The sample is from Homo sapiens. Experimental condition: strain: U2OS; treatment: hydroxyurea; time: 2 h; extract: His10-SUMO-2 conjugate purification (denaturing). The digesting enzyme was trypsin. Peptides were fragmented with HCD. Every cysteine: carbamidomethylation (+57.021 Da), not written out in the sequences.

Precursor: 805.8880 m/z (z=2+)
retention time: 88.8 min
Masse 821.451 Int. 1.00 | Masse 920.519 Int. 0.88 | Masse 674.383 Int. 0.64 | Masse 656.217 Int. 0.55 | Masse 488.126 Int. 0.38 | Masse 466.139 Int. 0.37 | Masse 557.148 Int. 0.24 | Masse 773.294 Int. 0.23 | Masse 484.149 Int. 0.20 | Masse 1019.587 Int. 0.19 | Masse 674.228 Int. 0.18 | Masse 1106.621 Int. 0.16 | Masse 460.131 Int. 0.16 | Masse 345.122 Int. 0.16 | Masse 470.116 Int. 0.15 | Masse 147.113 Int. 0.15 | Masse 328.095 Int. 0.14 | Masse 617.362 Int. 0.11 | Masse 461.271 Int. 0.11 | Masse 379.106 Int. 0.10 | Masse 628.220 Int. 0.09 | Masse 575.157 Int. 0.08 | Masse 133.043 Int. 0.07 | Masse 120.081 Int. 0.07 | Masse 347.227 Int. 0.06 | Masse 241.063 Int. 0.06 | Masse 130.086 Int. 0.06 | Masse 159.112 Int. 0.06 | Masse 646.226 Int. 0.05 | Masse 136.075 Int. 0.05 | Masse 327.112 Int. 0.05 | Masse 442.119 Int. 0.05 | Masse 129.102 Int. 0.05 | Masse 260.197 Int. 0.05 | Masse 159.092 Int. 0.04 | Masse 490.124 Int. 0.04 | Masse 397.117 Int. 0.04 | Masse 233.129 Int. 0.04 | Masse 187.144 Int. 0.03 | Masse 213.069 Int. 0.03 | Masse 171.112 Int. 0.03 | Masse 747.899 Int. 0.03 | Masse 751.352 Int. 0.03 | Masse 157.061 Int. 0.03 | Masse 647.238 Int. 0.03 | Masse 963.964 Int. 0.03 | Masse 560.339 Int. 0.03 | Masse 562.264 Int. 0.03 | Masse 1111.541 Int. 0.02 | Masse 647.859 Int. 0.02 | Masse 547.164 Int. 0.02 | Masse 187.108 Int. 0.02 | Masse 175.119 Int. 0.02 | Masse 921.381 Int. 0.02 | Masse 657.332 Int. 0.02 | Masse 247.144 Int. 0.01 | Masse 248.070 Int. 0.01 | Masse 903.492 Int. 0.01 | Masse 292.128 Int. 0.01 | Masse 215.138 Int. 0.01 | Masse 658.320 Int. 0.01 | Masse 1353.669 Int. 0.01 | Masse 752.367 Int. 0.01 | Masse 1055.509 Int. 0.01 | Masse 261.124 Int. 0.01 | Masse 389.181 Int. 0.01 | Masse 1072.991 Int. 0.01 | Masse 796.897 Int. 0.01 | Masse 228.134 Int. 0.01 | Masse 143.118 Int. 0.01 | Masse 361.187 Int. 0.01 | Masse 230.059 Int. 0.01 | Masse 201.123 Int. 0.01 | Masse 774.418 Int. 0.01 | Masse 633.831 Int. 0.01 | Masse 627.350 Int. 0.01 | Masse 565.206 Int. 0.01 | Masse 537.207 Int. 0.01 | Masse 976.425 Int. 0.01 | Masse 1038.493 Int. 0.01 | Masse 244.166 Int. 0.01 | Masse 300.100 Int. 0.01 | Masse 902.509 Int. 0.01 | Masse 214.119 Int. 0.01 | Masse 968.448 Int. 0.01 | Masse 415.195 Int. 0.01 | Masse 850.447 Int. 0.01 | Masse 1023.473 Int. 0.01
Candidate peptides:
  CPSCSVVFGGVNSIK: 0.99
Mods: only the fixed ones; Theoretical neutral mass: 1609.7592 Da; Mass error: +1.4 ppm; Matched intensity: 51%; Backbone bonds with an ion: 12 of 14; Protein match: Zinc finger protein 687 (ZNF687, Q8N1G0)
Fragment annotation: 147.113 is y1, 260.197 is y2, 347.227 is y3, 461.271 is y4, 560.339 is y5, 617.362 is y6, 674.383 is y7, 821.451 is y8, 920.519 is y9, 1019.587 is y10, 1106.621 is y11, 633.831 is y12^2, 345.122 is b3, 129.102 is y1-H2O, 130.086 is y1-NH3, 902.509 is y9-H2O, 903.492 is y9-NH3, 327.112 is b3-H2O, 133.043 is a1, 159.112 is int(SV-CO), 187.108 is int(SV), 201.123 is int(SI), 214.119 is int(VN), 230.059 is int(SC-H2O), 247.144 is int(VF), 248.070 is int(SC), 361.187 is int(VFGG), 120.081 is immonium F